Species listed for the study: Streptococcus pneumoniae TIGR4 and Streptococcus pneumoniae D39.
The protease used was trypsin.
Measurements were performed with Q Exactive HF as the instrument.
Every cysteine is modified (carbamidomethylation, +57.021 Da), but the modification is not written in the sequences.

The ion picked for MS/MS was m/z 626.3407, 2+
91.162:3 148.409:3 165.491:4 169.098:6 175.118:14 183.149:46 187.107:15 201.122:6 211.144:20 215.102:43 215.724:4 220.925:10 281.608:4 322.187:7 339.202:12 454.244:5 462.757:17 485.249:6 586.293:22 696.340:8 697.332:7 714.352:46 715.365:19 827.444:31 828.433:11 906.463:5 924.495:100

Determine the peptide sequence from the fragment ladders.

With m/z 626.3407 and charge 2+, the precursor has a neutral mass of 1250.667 Da.

The y ions, taken from the C-terminus, build up from water plus a proton (19.018):
y1 175.118: +156.100 = R
y2 322.187: +147.069 = F
y3 485.249: +163.062 = Y
y4 586.293: +101.044 = T
y5 714.352: +128.059 = Q
y6 827.444: +113.092 = L/I
y7 924.495: +97.051 = P
End of the y ladder to MH+: 327.18 = a gap that this step does not resolve

Partial sequence: <327.18>PLQTYFR. L is written for L/I.

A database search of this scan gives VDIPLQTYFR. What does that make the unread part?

The gap of 327.18 is VDI, calculated 327.179.
Peptide mass: 1250.666 Da (calculated).

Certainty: confident, 99%
Matched peaks:
ion	m/z
y1	175.12
y2	322.19
y3	485.25
y4	586.29
y5	714.35
y6	827.44
y7	924.50
y7²⁺	462.76
b2	215.10
y5-H2O	696.34
y5-NH3	697.33
y7-NH3²⁺	454.24
a2	187.11
IP-CO internal	183.15
IP internal	211.14
PLQ internal	339.20